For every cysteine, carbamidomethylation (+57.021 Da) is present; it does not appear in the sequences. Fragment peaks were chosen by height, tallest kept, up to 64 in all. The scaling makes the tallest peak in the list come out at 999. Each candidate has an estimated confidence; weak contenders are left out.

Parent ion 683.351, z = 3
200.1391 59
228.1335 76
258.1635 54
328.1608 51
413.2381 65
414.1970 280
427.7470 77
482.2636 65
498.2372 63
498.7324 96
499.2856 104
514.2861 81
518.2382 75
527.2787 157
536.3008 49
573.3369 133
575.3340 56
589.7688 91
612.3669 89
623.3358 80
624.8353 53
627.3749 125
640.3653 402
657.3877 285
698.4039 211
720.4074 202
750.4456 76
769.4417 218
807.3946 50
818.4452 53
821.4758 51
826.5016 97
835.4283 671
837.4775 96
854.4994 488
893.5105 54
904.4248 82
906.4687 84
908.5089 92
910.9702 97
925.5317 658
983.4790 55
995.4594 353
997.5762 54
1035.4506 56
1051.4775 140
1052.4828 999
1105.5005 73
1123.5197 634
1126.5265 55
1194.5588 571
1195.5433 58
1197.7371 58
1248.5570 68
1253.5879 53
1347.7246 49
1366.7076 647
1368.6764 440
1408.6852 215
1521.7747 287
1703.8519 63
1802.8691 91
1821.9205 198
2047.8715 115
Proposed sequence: NLGEILK[hydroxyisobutyryl]AAGCDFNNVVK - high
Chemical formula: C89H146N24O29S | Explained intensity: 66% | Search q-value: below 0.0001 | Protein match: 2-iminobutanoate/2-iminopropanoate deaminase (Rida, P52760) | Location: 61-78 | Organism: Mus musculus | Observed mass: 2047.031 Da | Order taken from the database: N1-L2, G3-E4, N14-V16, V17-K18
Fragment assignments:
* 573.3369 = y5
* 720.4074 = y6
* 835.4283 = y7
* 995.4594 = y8
* 498.2372 = y8²⁺
* 1052.4828 = y9
* 1123.5197 = y10
* 1194.5588 = y11
* 1408.6852 = y12
* 1521.7747 = y13
* 910.9702 = y16²⁺
* 228.1335 = b2
* 414.1970 = b4
* 527.2787 = b5
* 640.3653 = b6
* 854.4994 = b7
* 427.7470 = b7²⁺
* 925.5317 = b8
* 1802.8691 = b16
* 1035.4506 = y9-NH3
* 518.2382 = y9-NH3²⁺
* 1105.5005 = y10-H2O
* 623.3358 = b6-NH3
* 837.4775 = b7-NH3
* 908.5089 = b8-NH3
* 200.1391 = a2
* 499.2856 = a5
* 612.3669 = a6
* 826.5016 = a7
* 328.1608 = NNV internal
* 413.2381 = LGEI internal

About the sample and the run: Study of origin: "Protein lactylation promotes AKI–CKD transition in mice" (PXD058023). Origin (species): Mus musculus. Experimental condition: material: kidney. The digest was prepared with trypsin. Mass spectrometer used: timsTOF Pro. The software merged each recognised isotope cluster into one peak at charge 1.